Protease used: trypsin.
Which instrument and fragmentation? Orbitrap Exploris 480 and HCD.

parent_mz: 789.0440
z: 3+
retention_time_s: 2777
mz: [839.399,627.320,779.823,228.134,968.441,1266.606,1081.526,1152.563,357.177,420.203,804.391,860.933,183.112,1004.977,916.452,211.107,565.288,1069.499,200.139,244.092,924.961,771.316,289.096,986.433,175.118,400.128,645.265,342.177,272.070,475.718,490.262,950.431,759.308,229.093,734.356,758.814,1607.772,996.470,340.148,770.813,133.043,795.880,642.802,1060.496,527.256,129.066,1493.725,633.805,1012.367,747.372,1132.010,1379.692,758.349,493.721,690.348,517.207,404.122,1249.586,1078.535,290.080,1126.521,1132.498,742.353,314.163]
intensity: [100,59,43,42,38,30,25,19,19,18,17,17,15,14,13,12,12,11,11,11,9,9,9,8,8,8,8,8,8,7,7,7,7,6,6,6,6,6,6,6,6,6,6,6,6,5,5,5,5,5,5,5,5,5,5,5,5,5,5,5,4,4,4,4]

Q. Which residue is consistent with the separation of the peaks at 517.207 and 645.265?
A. The gap comes to 128.058. The residue that fits is glutamine (Q), residue mass 128.059.

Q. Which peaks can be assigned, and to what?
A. y7 (839.399), y5 (627.320), b2 (228.134), y8 (968.441), y11 (1266.606), y9 (1081.526), y10 (1152.563), b3 (357.177), y7++ (420.203), y14++ (804.391), y15++ (860.933), y17++ (1004.977), y16-NH3++ (916.452), b2-NH3 (211.107), y18++ (1069.499), a2 (200.139), internal NE (244.092), y16++ (924.961), internal C(cam)Q (289.096), b8 (986.433), b5 (645.265), internal LNN (342.177), internal EC(cam)-H2O (272.070), y8-H2O++ (475.718), y4 (490.262), y8-H2O (950.431), internal NN (229.093), internal PDHRVE (734.356), y14 (1607.772), y17-NH3++ (996.470), b3-NH3 (340.148), imm. C(cam) (133.043), y14-NH3++ (795.880), y18-H2O++ (1060.496), y13 (1493.725), y11++ (633.805), y13++ (747.372), y12 (1379.692), b6 (758.349), y12++ (690.348), b4 (517.207), internal NEC(cam) (404.122), y11-NH3 (1249.586), internal EC(cam) (290.080), y19++ (1126.521), y6 (742.353), y5++ (314.163)

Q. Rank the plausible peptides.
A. LNEC(cam)QLNNLNALEPDHRVES
How sure: very high
Alternatives: none found